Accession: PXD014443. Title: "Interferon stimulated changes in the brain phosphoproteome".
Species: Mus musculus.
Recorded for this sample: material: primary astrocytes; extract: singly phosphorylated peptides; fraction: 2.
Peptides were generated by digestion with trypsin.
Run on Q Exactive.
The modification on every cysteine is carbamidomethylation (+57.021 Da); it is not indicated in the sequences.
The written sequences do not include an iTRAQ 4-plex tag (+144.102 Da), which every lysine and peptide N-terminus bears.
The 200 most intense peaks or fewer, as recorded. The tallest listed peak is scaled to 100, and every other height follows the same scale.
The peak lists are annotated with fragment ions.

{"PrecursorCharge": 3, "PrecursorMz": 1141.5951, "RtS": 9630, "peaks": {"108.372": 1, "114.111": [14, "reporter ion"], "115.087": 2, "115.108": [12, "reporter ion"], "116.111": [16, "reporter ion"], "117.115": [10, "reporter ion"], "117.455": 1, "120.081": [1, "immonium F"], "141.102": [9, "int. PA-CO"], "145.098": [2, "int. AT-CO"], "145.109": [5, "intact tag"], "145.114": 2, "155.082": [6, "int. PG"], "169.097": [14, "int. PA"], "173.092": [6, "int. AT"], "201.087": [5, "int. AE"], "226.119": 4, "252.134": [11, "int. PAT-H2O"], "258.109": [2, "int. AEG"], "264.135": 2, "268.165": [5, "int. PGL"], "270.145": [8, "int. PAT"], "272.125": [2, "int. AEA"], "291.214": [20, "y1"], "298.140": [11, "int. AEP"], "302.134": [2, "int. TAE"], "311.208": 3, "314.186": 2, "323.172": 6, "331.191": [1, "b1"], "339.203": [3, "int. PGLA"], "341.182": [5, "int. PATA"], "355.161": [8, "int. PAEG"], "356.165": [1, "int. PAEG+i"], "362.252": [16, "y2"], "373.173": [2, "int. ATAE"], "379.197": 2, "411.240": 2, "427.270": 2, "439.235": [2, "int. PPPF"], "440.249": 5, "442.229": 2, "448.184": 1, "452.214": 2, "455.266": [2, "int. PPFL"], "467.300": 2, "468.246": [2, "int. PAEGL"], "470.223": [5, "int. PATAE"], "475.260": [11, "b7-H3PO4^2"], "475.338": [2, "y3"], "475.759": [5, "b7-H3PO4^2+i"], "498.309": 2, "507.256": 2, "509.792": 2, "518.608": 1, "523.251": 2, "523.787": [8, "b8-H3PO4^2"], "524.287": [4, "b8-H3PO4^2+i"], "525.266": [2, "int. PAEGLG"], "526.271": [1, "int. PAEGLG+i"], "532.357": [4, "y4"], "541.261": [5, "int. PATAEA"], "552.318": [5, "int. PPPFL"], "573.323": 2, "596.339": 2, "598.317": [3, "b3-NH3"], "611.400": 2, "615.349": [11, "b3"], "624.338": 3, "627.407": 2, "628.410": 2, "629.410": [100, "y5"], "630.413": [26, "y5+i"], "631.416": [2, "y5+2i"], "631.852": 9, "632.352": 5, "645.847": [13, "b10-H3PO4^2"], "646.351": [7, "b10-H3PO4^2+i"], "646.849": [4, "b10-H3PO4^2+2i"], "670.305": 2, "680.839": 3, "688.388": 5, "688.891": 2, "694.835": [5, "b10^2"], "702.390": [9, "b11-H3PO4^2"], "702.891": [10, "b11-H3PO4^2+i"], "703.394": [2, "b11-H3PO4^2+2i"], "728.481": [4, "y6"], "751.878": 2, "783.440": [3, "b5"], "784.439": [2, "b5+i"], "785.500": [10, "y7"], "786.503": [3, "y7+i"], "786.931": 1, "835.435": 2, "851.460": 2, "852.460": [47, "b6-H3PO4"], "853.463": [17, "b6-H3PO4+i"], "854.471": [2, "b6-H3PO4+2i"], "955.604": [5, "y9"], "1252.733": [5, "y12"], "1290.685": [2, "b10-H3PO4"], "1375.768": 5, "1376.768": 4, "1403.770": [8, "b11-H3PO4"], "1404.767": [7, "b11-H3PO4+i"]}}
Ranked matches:
  WQRPAS[Phospho]PPPFLPATAEAEPAEGLGVPGLAK | almost certain
Modifications: phosphorylation on S6; Calculated mass: 3421.7679 Da; Error: -1.3 ppm; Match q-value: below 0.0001; Protein match: Taperin (Tprn, A2AI08); Organism: Mus musculus; Neutral mass: 3421.763 Da